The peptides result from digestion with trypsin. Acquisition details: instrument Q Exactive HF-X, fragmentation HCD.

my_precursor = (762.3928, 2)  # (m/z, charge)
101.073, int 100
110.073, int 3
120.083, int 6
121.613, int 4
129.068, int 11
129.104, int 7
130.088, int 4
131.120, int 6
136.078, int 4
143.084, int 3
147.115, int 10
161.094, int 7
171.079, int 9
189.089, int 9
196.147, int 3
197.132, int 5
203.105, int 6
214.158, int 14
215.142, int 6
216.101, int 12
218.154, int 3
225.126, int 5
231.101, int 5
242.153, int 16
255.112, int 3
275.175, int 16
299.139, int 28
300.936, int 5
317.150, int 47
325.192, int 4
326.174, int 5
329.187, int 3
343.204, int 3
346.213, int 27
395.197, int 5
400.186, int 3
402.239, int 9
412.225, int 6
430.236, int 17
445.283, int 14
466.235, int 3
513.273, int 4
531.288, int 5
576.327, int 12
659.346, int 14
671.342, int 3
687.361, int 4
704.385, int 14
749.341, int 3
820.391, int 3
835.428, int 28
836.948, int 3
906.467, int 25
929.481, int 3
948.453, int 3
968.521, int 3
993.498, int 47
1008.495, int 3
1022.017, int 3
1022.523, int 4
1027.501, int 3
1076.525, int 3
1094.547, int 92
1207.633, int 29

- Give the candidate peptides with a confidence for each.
  TSQITSAMQMVAGAK
Match probability: 0.99
Lower-ranked matches: none

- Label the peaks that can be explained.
  101.073 -> immonium Q, 129.068 -> int. AG, 129.104 -> y1-H2O, 130.088 -> y1-NH3, 147.115 -> y1, 161.094 -> a2, 171.079 -> b2-H2O, 189.089 -> b2, 197.132 -> int. IT-H2O, 214.158 -> int. QI-CO, 215.142 -> int. IT, 216.101 -> int. SQ, 218.154 -> y2, 242.153 -> int. QI, 275.175 -> y3, 299.139 -> b3-H2O, 317.150 -> b3, 325.192 -> int. QIT-H2O, 329.187 -> y4-NH3, 343.204 -> int. QIT, 346.213 -> y4, 402.239 -> a4, 412.225 -> b4-H2O, 430.236 -> b4, 445.283 -> y5, 513.273 -> b5-H2O, 531.288 -> b5, 576.327 -> y6, 659.346 -> y13-H2O^2+, 671.342 -> b7-H2O, 687.361 -> y7-NH3, 704.385 -> y7, 820.391 -> b8, 835.428 -> y8, 906.467 -> y9, 948.453 -> b9, 993.498 -> y10, 1094.547 -> y11, 1207.633 -> y12

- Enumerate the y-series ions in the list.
  y1, y2, y3, y4, y5, y6, y7, y8, y9, y10, y11 and y12.

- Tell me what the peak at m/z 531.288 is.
  m/z 531.288 corresponds to b5, i.e. the first 5 residues (TSQIT), charge 1+.

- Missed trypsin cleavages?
  There are none.